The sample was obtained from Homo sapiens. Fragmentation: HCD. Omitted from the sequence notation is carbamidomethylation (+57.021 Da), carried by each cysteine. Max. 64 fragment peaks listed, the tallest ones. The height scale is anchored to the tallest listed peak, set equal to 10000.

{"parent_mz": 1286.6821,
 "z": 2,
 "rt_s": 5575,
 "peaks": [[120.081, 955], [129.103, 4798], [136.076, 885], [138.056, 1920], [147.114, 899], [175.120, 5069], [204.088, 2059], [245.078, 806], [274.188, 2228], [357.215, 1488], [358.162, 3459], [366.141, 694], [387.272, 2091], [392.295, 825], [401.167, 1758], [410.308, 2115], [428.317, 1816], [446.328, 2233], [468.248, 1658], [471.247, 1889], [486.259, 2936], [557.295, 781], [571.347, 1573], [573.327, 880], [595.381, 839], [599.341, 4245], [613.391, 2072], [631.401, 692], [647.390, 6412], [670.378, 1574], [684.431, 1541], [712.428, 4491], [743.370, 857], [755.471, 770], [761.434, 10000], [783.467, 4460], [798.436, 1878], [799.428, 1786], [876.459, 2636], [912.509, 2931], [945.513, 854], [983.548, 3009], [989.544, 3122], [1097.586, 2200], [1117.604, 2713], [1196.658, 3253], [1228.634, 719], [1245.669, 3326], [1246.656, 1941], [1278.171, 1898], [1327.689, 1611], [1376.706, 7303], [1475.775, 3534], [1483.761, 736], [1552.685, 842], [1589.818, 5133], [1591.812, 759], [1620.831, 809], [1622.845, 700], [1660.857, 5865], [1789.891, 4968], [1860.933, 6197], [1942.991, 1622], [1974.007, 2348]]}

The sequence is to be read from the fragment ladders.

A neutral mass of 2571.350 Da follows from the precursor at m/z 1286.6821 with charge 2+.

The y-ion series, read from the C-terminus, with a start of 19.018 (water plus a proton):
y1 175.120: +156.102 = R
y2 274.188: +99.068 = V
y3 387.272: +113.084 = L/I
y5 647.390: +260.118 = a gap consistent with L/I + M(+15.99), or P + Y
y6 761.434: +114.044 = N
y7 876.459: +115.025 = D
y8 989.544: +113.085 = L/I
y9 1117.604: +128.060 = Q
y10 1245.669: +128.065 = Q
y11 1376.706: +131.037 = M
y12 1475.775: +99.069 = V
y13 1589.818: +114.043 = N
y14 1660.857: +71.039 = A
y15 1789.891: +129.034 = E
y16 1860.933: +71.042 = A
y17 1974.007: +113.074 = L/I
From: last y ion; to: whole peptide (MH+); difference: 598.35 = an unread stretch

b ions read from the N-terminal end; the starting point is a proton (1.007):
b(n) 357.215: +356.208 = an unread stretch
b(n) 486.259: +129.044 = E
b(n) 599.341: +113.082 = L/I
b(n) 712.428: +113.087 = L/I
b(n) 783.467: +71.039 = A
b(n) 912.509: +129.042 = E
b(n) 983.548: +71.039 = A
b(n) 1097.586: +114.038 = N
b(n) 1196.658: +99.072 = V
b(n) 1327.689: +131.031 = M

Sequence with mass gaps: <356.208>ELLAEANVMQQLDN<260.118>LVR. L stands for leucine or isoleucine, which have the same mass.

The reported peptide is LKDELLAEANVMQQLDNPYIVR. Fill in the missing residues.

LKD accounts for the 356.208 gap (calc. 356.206).
PY accounts for the 260.118 gap (calc. 260.116).
The peptide's calculated mass is 2571.337 Da.

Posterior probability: 0.98
Fragment assignments: 136.08 imm Y, 175.12 y_1, 245.08 internal-DE, 274.19 y_2, 357.22 b_3, 358.16 internal-DEL, 387.27 y_3, 468.25 b_4-18, 471.25 internal-DELL, 486.26 b_4, 571.35 a_5, 599.34 b_5, 647.39 y_5, 684.43 a_6, 712.43 b_6, 755.47 a_7, 761.43 y_6, 783.47 b_7, 876.46 y_7, 912.51 b_8, 983.55 b_9, 989.54 y_8, 1097.59 b_10, 1117.60 y_9, 1196.66 b_11, 1228.63 y_10-17, 1245.67 y_10, 1278.17 p-17^2, 1327.69 b_12, 1376.71 y_11, 1475.78 y_12, 1589.82 y_13, 1660.86 y_14, 1789.89 y_15, 1860.93 y_16, 1974.01 y_17